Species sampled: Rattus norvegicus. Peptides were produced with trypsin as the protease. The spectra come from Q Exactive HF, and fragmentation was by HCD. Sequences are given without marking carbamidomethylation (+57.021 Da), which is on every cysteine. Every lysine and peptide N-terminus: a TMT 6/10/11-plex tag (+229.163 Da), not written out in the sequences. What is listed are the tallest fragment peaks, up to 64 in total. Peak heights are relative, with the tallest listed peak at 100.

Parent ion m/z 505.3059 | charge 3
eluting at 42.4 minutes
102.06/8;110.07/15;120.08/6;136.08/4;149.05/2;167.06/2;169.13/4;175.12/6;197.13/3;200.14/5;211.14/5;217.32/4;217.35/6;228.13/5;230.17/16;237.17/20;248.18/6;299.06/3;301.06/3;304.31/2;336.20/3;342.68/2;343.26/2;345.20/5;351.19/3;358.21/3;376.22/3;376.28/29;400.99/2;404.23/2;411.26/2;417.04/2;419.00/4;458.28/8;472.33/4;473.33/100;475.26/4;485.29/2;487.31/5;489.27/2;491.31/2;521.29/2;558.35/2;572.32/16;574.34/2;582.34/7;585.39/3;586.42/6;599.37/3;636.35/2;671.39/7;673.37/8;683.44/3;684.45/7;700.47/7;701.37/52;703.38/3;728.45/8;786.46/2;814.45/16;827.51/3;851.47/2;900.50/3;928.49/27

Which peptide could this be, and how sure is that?
1. DINELNLPK: firm

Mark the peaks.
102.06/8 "Imm-E";110.07/15 "n/a";120.08/6 "n/a";136.08/4 "n/a";149.05/2 "n/a";167.06/2 "n/a";169.13/4 "n/a";175.12/6 "n/a";197.13/3 "n/a";200.14/5 "internal IN-CO";211.14/5 "internal LP";217.32/4 "n/a";217.35/6 "n/a";228.13/5 "internal IN";230.17/16 "tag ion";237.17/20 "y2 2+";248.18/6 "n/a";299.06/3 "n/a";301.06/3 "n/a";304.31/2 "n/a";336.20/3 "n/a";342.68/2 "n/a";343.26/2 "n/a";345.20/5 "b1";351.19/3 "n/a";358.21/3 "n/a";376.22/3 "n/a";376.28/29 "y1";400.99/2 "n/a";404.23/2 "n/a";411.26/2 "n/a";417.04/2 "n/a";419.00/4 "n/a";458.28/8 "b2";472.33/4 "n/a";473.33/100 "y2";475.26/4 "n/a";485.29/2 "n/a";487.31/5 "n/a";489.27/2 "n/a";491.31/2 "n/a";521.29/2 "n/a";558.35/2 "n/a";572.32/16 "b3";574.34/2 "n/a";582.34/7 "n/a";585.39/3 "n/a";586.42/6 "y3";599.37/3 "n/a";636.35/2 "n/a";671.39/7 "n/a";673.37/8 "a4";683.44/3 "y4-NH3";684.45/7 "n/a";700.47/7 "n/a";701.37/52 "b4";703.38/3 "n/a";728.45/8 "n/a";786.46/2 "a5";814.45/16 "b5";827.51/3 "n/a";851.47/2 "n/a";900.50/3 "a6";928.49/27 "b6"

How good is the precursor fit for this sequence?
By calculation the m/z is 505.3045, which means an error of +2.7 ppm.

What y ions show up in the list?
y1, y2 and y3.